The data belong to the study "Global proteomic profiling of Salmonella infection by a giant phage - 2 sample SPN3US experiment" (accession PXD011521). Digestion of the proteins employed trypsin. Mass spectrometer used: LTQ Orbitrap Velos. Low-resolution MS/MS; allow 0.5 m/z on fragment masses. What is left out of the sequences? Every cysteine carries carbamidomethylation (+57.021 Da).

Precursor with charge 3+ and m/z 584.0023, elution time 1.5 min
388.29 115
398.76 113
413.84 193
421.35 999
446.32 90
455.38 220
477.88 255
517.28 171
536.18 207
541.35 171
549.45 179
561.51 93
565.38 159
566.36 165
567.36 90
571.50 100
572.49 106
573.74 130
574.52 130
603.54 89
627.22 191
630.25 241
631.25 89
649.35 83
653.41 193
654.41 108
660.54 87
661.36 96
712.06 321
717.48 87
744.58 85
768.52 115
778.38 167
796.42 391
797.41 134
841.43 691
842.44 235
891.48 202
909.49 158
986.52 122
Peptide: LTIPEVE[Methyl]LPNAELLGK
ID confidence: doubtful
Other possibilities: LTIPE[Methyl]VELPNAELLGK [doubtful]
The site of the modification is ambiguous.
Neutral mass: 1748.985 Da
Annotation (best match): y6 = 630.25, y8 = 841.43, y8^2+ = 421.35, y9^2+ = 477.88, y10^2+ = 549.45, y13^2+ = 712.06, y14^2+ = 768.52, b6 = 653.41, b7 = 796.42, b8 = 909.49, b8^2+ = 455.38, b13^2+ = 717.48, y5-H2O = 541.35, b7-H2O = 778.38, b8-H2O = 891.48, b8-H2O^2+ = 446.32, y6 13C = 631.25, b6 13C = 654.41, b7 13C = 797.41, y8 13C = 842.44